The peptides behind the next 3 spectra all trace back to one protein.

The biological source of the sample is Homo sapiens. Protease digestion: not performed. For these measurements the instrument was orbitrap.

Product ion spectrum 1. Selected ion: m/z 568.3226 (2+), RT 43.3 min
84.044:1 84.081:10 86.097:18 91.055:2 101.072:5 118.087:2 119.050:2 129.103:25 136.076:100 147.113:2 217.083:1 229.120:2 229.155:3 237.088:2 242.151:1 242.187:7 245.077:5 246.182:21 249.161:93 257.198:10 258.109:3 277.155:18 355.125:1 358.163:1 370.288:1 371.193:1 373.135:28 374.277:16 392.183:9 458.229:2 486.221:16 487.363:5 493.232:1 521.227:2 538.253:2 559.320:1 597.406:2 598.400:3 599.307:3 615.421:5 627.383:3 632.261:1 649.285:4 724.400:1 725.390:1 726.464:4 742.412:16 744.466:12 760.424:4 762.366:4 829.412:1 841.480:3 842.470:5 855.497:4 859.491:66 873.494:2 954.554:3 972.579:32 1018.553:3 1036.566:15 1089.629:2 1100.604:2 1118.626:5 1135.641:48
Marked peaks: y1 +V (118.087) | y2 +K (246.182) | y3 +K (374.277) | y4 +I (487.363) | y5 +Q (615.421) | y6 +E (744.466) | y7 +D (859.491) | y8 +L (972.579) | b2 +YL (277.155) | b3 +D (392.183) | b4 +E (521.227) | b5 +Q (649.285) | b6 +I (762.366) | b8 +KK (1018.553) | y2-NH3 (229.155) | y5-NH3 (598.400) | y7-H2O (841.480) | y7-NH3 (842.470) | b5-NH3 (632.261) | a2 (249.161) | a4 (493.232) | precursor-H2O 2+ (559.320) | precursor (1135.641) | int DE-CO (217.083) | int LD (229.120) | int QI (242.151) | int IK (242.187) | int DE (245.077) | int KK (257.198) | int EQ (258.109) | int DEQ-H2O (355.125) | int LDE (358.163) | int EQI (371.193) | int DEQ (373.135) | int LDEQ (486.221) | imm(E-H2O) (84.044) | imm(K-NH3) (84.081) | imm(L/I) (86.097) | imm(Q) (101.072) | imm(Y) (136.076)
Peptide: YLDEQIKKV (99%)

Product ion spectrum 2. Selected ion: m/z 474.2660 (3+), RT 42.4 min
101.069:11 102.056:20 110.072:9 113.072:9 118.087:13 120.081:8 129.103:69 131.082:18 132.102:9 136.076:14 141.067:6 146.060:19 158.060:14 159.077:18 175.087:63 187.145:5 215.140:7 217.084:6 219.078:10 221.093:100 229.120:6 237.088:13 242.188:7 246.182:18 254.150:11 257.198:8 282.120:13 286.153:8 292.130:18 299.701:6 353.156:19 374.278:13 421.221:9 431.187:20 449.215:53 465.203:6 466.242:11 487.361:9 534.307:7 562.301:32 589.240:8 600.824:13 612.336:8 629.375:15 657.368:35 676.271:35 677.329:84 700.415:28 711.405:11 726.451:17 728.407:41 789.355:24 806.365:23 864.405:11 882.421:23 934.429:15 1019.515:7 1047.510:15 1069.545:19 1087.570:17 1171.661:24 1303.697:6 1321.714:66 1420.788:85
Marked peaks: y1 +V (118.087) | y2 +K (246.182) | y3 +K (374.278) | y4 +I (487.361) | b2 +RE (286.153) | b3 +Y (449.215) | b4 +L (562.301) | b5 +D (677.329) | b6 +E (806.365) | b7 +Q (934.429) | b8 +I (1047.510) | b10 +KK (1303.697) | y5-NH3 2+ (299.701) | y6-H2O (726.451) | b6-NH3 (789.355) | a3 (421.221) | a4 (534.307) | a8 (1019.515) | precursor (1420.788) | imm(E) (102.056) | imm(Y) (136.076)
Peptide: REYLDEQIKKV (99%)

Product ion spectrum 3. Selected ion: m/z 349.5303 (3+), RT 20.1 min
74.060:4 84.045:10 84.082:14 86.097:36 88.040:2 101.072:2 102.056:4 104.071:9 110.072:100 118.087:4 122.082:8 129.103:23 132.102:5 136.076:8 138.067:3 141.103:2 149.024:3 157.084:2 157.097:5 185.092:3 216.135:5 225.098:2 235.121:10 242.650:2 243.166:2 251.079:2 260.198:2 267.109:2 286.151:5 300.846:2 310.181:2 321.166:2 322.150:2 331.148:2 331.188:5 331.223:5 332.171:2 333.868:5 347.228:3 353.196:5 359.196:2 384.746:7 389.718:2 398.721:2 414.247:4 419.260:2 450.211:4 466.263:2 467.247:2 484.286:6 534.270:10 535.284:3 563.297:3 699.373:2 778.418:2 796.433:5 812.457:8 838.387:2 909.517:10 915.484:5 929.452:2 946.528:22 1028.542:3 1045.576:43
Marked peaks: y1 +L (132.102) | y2 +K (260.198) | y3 +S (347.228) | y4 +H (484.286) | y4 2+ (242.650) | y7 +SQL (812.457) | y8 +P (909.517) | b2 +HP (235.121) | b3 +S (322.150) | b4 +Q (450.211) | b5 +L (563.297) | b8 +HSK (915.484) | y2-NH3 (243.166) | int PS-CO (157.097) | int PS (185.092) | int SK (216.135) | int HS (225.098) | int HSK (353.196) | imm(Q-NH3) (84.045) | imm(K-NH3) (84.082) | imm(L/I) (86.097) | imm(Q) (101.072) | imm(H) (110.072)
Peptide: HPSQLHSKL (99%)

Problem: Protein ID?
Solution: Kinesin-like protein KIF13A (KIF13A, Q9H1H9).